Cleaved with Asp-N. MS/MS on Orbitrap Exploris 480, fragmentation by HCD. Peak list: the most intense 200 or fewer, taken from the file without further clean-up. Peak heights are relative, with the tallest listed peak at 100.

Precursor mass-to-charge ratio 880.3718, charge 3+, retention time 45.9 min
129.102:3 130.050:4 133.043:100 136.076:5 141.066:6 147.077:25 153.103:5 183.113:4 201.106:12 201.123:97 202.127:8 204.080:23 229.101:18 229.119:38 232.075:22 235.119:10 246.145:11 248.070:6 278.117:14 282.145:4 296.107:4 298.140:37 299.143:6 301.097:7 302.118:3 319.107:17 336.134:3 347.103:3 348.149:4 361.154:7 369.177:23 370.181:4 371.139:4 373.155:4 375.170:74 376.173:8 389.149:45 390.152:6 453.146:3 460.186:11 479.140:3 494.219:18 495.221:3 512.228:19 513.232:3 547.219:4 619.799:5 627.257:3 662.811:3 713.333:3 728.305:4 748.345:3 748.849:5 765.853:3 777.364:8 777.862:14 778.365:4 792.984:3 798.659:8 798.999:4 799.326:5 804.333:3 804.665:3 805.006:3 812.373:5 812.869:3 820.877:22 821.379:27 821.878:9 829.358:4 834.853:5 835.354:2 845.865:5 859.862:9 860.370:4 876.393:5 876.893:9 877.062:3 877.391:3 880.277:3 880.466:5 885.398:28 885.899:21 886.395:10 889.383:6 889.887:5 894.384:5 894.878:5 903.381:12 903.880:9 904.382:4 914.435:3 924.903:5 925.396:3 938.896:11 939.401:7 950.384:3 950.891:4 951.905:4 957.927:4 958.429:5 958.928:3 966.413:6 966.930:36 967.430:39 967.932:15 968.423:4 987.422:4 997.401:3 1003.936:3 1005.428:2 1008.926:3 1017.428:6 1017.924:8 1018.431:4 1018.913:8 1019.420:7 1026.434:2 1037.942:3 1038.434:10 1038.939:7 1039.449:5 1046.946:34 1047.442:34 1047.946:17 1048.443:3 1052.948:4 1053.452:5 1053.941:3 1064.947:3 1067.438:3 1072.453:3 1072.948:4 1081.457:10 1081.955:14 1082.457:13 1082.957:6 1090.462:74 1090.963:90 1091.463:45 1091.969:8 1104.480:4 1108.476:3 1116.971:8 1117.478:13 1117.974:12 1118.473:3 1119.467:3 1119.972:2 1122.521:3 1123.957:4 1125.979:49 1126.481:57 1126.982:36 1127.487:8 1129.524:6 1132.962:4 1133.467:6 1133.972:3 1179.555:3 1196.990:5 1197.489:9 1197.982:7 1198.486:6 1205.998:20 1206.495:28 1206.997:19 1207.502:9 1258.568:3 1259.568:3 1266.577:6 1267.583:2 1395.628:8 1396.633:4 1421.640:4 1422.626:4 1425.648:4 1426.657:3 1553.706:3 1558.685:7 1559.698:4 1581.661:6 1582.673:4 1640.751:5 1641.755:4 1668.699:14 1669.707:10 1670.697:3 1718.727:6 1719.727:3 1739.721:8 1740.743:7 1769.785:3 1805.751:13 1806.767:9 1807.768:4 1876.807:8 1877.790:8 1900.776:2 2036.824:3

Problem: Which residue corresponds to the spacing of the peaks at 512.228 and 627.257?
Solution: Difference 115.029, in line with aspartate (D) (residue mass 115.027).

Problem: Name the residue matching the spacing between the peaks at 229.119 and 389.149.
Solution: Between the peaks lies a gap of 160.030, matching cysteine (C) with carbamidomethylation, for which the residue mass is 160.031.

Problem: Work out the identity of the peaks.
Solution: 147.08 y1, 278.12 y2, 375.17 y3, 512.23 y4, 627.26 y5, 728.31 y6, 829.36 y7, 966.41 y8, 1122.52 y9, 662.81 y11^2, 1425.65 y12, 713.33 y12^2, 748.85 y13^2, 1553.71 y14, 777.36 y14^2, 1640.75 y15, 820.88 y15^2, 1769.79 y16, 885.40 y16^2, 966.93 y17^2, 1046.95 y18^2, 1090.46 y19^2, 1125.98 y20^2, 1206.00 y21^2, 804.33 y21^3, 229.12 b2, 389.15 b3, 460.19 b4, 547.22 b5, 1132.96 b20^2, 130.05 y1-17, 494.22 y4-18, 876.39 y16-18^2, 957.93 y17-18^2, 1037.94 y18-18^2, 1038.43 y18-17^2, 1081.46 y19-18^2, 1081.96 y19-17^2, 1116.97 y20-18^2, 1196.99 y21-18^2, 1197.49 y21-17^2, 371.14 b3-18, 1123.96 b20-18^2, 201.12 a2, 361.15 a3, 201.11 internal-PM-28, 204.08 internal-C(cam)A-28, 229.10 internal-PM, 232.08 internal-C(cam)A, 235.12 internal-HP, 248.07 internal-SC(cam), 301.10 internal-C(cam)AS-18, 319.11 internal-C(cam)AS, 453.15 internal-C(cam)YE, 479.14 internal-C(cam)ASC(cam), 133.04 imm. C(cam), 136.08 imm. Y, 202.13 a2 13C, 376.17 y3 13C, 390.15 b3 13C, 495.22 y4-18 13C, 513.23 y4 13C, 777.86 y14^2 13C, 778.37 y14^2 13C2, 804.67 y21^3 13C, 805.01 y21^3 13C2, 821.38 y15^2 13C, 821.88 y15^2 13C2, 876.89 y16-18^2 13C, 877.39 y16-18^2 13C2, 885.90 y16^2 13C, 886.40 y16^2 13C2, 958.43 y17-18^2 13C, 958.93 y17-18^2 13C2, 967.43 y17^2 13C, 967.93 y17^2 13C2, 1038.94 y18-17^2 13C, 1039.45 y18-17^2 13C2, 1047.44 y18^2 13C, 1047.95 y18^2 13C2, 1048.44 y18^2 13C3, 1082.46 y19-17^2 13C, 1082.96 y19-17^2 13C2, 1090.96 y19^2 13C, 1091.46 y19^2 13C2, 1091.97 y19^2 13C3, 1117.48 y20-18^2 13C, 1117.97 y20-18^2 13C2, 1118.47 y20-18^2 13C3, 1126.48 y20^2 13C, 1126.98 y20^2 13C2, 1127.49 y20^2 13C3, 1133.47 b20^2 13C, 1133.97 b20^2 13C2, 1197.98 y21-17^2 13C, 1198.49 y21-17^2 13C2, 1206.50 y21^2 13C, 1207.00 y21^2 13C2, 1207.50 y21^2 13C3, 1426.66 y12 13C, 1641.76 y15 13C

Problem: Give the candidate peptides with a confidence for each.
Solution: DLC(cam)ASC(cam)YESGATTTRHTTDHPMQ, secure, 99%